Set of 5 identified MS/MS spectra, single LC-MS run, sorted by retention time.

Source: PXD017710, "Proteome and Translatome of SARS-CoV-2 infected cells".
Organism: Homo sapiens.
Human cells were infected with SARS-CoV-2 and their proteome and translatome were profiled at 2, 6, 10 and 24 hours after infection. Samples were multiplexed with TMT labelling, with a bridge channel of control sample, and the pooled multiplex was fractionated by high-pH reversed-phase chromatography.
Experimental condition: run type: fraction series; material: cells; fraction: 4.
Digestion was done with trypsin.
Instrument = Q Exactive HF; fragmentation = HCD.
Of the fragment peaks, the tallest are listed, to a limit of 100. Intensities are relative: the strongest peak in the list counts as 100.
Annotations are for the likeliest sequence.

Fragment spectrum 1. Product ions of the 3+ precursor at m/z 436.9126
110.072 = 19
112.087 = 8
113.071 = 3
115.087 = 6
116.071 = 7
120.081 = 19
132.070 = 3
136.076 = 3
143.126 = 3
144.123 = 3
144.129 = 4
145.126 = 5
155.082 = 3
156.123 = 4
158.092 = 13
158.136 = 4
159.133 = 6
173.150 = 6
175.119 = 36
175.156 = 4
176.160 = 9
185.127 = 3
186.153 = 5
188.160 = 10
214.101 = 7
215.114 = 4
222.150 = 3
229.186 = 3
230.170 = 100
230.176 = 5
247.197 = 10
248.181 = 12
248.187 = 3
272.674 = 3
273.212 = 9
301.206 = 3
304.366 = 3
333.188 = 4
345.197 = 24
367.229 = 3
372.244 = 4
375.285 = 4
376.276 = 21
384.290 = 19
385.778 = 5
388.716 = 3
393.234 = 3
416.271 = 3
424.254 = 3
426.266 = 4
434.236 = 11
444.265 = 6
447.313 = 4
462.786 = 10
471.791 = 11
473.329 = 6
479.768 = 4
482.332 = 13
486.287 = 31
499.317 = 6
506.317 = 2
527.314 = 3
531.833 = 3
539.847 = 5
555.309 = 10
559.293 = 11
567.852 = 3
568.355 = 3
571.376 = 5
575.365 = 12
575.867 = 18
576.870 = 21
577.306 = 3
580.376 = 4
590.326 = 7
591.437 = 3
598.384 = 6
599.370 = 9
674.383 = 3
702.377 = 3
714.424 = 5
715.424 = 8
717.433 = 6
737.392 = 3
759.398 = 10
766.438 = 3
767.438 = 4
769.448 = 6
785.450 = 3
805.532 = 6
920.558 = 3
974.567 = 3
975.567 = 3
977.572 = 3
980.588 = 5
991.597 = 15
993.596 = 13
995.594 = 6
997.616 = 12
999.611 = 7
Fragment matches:
175.119  y1 +R
333.188  y3 +TG
434.236  y4 +T
590.326  y6 +GV
737.392  y7 +F
222.150  b2^2 +[+229.1629]-GR
388.716  b5^2 +EFG
158.092  y1-NH3
215.114  y2-NH3
426.266  b2-NH3
555.309  b3-NH3
702.377  b4-NH3
759.398  b5-NH3
479.768  b7-H2O^2
559.293  b9-NH3^2
112.087  immonium R-NH3
120.081  immonium F
230.170  tag ion
Candidates, best first:
1. [+229.1629]-GREFGVTTGR [high]
Elemental formula: C53[13C]4H94N17[15N]O17 | Calculated monoisotopic mass: 1307.7149 Da | Mass error: +0.8 ppm | Explained intensity: 31% | Backbone bonds with an ion: 7 of 9 | Stretches of unproven order: G1-R2, T8-G9

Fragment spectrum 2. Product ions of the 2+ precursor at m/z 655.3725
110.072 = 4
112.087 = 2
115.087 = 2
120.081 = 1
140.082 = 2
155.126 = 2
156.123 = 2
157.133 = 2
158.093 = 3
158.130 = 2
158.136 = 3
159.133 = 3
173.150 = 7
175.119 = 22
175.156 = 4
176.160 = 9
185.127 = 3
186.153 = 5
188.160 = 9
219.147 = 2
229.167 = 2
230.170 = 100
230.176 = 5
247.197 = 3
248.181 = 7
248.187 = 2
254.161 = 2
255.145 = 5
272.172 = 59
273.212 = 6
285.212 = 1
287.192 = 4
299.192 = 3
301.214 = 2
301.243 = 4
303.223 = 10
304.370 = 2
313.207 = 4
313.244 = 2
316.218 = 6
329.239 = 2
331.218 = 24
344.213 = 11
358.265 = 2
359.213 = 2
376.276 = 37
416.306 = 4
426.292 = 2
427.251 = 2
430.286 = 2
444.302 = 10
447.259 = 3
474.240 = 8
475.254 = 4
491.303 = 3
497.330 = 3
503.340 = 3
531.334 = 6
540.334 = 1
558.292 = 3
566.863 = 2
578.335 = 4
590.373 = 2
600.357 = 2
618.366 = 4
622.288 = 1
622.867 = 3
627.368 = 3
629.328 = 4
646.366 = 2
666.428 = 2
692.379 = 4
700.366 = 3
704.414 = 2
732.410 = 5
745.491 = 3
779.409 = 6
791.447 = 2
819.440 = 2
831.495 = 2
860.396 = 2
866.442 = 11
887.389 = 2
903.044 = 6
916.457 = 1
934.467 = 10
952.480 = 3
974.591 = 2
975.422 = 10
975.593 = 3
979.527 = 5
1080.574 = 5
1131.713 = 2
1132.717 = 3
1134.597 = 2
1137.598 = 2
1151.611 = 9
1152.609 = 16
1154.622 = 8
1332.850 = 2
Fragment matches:
376.276  y1 +K[+229.1629]
491.303  y2 +D
578.335  y3 +S
692.379  y4 +N
779.409  y5 +S
866.442  y6 +S
979.527  y7 +L
331.218  b1 +[+229.1629]-T
444.302  b2 +L
531.334  b3 +S
618.366  b4 +S
732.410  b5 +N
819.440  b6 +S
934.467  b7 +D
358.265  y1-H2O
426.292  b2-H2O
600.357  b4-H2O
916.457  b7-H2O
303.223  a1
416.306  a2
503.340  a3
590.373  a4
704.414  a5
791.447  a6
646.366  p-H2O^2
230.170  tag ion
Candidates, best first:
1. [+229.1629]-TLSSNSDK[+229.1629] [high]
Elemental formula: C49[13C]8H98N12[15N]2O20 | Calculated monoisotopic mass: 1308.7291 Da | Mass error: +1.0 ppm | Explained intensity: 43% | Backbone bonds with an ion: 7 of 7 | Stretches of unproven order: none

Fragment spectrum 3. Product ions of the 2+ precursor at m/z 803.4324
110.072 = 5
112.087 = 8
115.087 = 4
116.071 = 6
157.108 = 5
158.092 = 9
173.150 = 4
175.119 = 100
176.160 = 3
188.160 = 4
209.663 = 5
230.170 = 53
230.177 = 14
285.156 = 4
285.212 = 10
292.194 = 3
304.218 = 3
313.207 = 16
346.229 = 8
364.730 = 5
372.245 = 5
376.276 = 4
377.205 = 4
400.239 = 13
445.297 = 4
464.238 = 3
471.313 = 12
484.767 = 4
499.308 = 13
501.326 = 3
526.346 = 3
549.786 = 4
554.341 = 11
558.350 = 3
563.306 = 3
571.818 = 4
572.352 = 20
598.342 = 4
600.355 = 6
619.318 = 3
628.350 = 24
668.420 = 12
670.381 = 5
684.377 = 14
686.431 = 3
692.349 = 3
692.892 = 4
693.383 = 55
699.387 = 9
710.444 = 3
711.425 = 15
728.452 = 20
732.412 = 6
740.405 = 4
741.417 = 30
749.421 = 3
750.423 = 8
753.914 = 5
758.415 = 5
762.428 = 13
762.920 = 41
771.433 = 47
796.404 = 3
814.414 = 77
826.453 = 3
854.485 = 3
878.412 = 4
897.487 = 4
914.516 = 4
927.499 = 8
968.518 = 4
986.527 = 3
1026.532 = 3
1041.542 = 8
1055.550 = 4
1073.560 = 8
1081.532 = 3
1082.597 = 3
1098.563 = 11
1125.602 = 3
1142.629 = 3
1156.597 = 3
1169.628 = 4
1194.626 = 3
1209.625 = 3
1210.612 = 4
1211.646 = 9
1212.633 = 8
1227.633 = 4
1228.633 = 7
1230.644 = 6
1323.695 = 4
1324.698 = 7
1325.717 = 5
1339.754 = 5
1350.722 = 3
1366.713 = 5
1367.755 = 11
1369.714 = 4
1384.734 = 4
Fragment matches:
175.119  y1 +R
501.326  y4 +GLR
728.452  y6 +IN
364.730  y6^2
914.516  y8 +AD
1142.629  y10 +VE
571.818  y10^2
377.205  b1 +[+229.1629]-M[+15.9949]
464.238  b2 +S
563.306  b3 +V
692.349  b4 +E
878.412  b6 +AD
157.108  y1-H2O
158.092  y1-NH3
313.207  y2-H2O
598.342  y5-NH3
711.425  y6-NH3
826.453  y7-NH3
897.487  y8-NH3
1026.532  y9-NH3
1125.602  y10-NH3
1211.646  y11-H2O
1212.633  y11-NH3
400.239  b2-CH4SO
499.308  b3-CH4SO
628.350  b4-CH4SO
699.387  b5-CH4SO
814.414  b6-CH4SO
927.499  b7-CH4SO
1041.542  b8-CH4SO
1098.563  b9-CH4SO
1367.755  b11-CH4SO
771.433  p-CH4SO^2
285.156  internal-ING
112.087  immonium R-NH3
230.170  tag ion
Candidates, best first:
1. [+229.1629]-M[+15.9949]SVEADINGLRR [high]
Elemental formula: C63[13C]4H117N20[15N]O22S | Calculated monoisotopic mass: 1604.8507 Da | Mass error: -0.3 ppm | Explained intensity: 53% | Backbone bonds with an ion: 7 of 11 | Stretches of unproven order: A5-D6, I7-N8, G9-R11

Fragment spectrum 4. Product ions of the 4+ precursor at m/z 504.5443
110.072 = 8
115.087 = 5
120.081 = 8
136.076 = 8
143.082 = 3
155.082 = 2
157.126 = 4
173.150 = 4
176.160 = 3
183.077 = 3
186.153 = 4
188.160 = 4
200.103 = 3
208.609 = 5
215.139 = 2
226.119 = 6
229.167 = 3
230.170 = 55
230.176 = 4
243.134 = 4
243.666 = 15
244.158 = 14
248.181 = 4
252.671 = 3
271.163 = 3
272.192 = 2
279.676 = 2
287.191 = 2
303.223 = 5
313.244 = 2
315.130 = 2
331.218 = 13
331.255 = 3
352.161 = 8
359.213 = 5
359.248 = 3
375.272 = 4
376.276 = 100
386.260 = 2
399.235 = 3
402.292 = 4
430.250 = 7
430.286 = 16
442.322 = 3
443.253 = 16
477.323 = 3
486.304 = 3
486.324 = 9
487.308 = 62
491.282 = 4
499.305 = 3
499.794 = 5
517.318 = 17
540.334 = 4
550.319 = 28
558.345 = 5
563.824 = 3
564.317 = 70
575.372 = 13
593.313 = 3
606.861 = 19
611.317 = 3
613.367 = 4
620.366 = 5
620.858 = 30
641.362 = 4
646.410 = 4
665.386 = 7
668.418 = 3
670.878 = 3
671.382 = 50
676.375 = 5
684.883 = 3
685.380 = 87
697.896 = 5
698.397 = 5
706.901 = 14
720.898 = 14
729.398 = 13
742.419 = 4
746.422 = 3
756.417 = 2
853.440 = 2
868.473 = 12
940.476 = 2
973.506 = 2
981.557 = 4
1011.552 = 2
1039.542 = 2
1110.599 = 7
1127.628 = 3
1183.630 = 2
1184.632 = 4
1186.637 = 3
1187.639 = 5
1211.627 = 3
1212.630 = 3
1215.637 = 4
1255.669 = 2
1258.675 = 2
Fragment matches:
376.276  y1 +K[+229.1629]
252.671  y2^2 +Q
575.372  y3 +A
646.410  y4 +A
331.218  b1 +[+229.1629]-T
430.286  b2 +V
517.318  b3 +S
729.398  b5 +PD
443.253  b6^2 +R
499.794  b7^2 +L
1127.628  b8 +E
564.317  b8^2
620.858  b9^2 +L
685.380  b10^2 +E
720.898  b11^2 +A
756.417  b12^2 +A
359.248  y1-NH3
486.324  y2-H2O
487.308  y2-NH3
244.158  y2-NH3^2
558.345  y3-NH3
279.676  y3-NH3^2
499.305  b3-H2O
868.473  b6-NH3
981.557  b7-NH3
491.282  b7-NH3^2
1110.599  b8-NH3
676.375  b10-H2O^2
303.223  a1
402.292  a2
115.087  internal-AA-CO
143.082  internal-AA
200.103  internal-AQ
215.139  internal-LE-CO
243.134  internal-LE
399.235  internal-RLE
611.317  internal-PDRLE
230.170  tag ion
Candidates, best first:
1. [+229.1629]-TVSPDRLELEAAQK[+229.1629] [high]
Elemental formula: C82[13C]8H153N21[15N]2O28 | Calculated monoisotopic mass: 2014.1464 Da | Mass error: +0.8 ppm | Explained intensity: 65% | Backbone bonds with an ion: 12 of 13 | Stretches of unproven order: P4-D5

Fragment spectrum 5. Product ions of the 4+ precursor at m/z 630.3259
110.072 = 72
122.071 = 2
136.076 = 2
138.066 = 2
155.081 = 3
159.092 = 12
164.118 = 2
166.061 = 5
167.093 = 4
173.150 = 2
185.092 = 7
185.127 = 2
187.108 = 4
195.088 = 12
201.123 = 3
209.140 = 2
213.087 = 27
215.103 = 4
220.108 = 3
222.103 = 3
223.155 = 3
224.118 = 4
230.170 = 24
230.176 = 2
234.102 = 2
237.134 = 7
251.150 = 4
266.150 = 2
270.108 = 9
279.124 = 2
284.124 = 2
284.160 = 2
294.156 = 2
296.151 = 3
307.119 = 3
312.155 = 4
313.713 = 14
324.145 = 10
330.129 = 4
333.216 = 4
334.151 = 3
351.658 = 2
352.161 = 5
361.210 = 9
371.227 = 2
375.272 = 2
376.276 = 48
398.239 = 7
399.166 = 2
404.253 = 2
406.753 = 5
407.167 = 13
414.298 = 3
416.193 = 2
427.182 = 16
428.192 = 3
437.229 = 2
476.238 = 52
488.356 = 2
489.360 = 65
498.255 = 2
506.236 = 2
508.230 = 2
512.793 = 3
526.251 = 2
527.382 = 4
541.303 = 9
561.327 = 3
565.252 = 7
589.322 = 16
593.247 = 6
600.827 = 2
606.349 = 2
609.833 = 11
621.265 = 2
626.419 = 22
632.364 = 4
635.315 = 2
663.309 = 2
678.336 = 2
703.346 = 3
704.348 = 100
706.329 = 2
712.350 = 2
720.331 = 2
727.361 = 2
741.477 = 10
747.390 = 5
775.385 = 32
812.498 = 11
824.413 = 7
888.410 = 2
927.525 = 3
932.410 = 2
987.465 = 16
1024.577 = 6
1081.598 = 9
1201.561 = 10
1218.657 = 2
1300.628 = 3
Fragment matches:
376.276  y1 +K[+229.1629]
489.360  y2 +L
626.419  y3 +H
313.713  y3^2
812.498  y4 +W
406.753  y4^2
927.525  y5 +D
1024.577  y6 +P
512.793  y6^2
1081.598  y7 +G
541.303  y7^2
1218.657  y8 +H
609.833  y8^2
361.210  b1 +[+229.1629]-M
476.238  b2 +D
589.322  b3 +I
704.348  b4 +D
775.385  b5 +A
987.465  b7 +PD
1201.561  b9 +VD
1300.628  b10 +V
398.239  y4-NH3^2
600.827  y8-H2O^2
333.216  a1
561.327  a3
747.390  a5
155.081  internal-GP
167.093  internal-HG-CO
185.092  internal-PD-CO
187.108  internal-DV-CO
195.088  internal-HG
209.140  internal-VH-CO
213.087  internal-PD
215.103  internal-DV
223.155  internal-HL-CO
237.134  internal-VH
251.150  internal-HL
270.108  internal-GPD
284.124  internal-DAP
294.156  internal-VHG
296.151  internal-WH-CO
312.155  internal-PDV
324.145  internal-WH
330.129  internal-DVD
352.161  internal-DVH
399.166  internal-PDW
407.167  internal-HGPD
427.182  internal-PDVD
437.229  internal-WHL
526.251  internal-PDVDV
663.309  internal-PDVDVH
110.072  immonium H
159.092  immonium W
230.170  tag ion
Candidates, best first:
1. [+229.1629]-MDIDAPDVDVHGPDWHLK[+229.1629] [high]
Elemental formula: C107[13C]8H174N26[15N]2O33S | Calculated monoisotopic mass: 2517.2728 Da | Mass error: +0.7 ppm | Explained intensity: 85% | Backbone bonds with an ion: 15 of 17 | Stretches of unproven order: P6-D7, V8-D9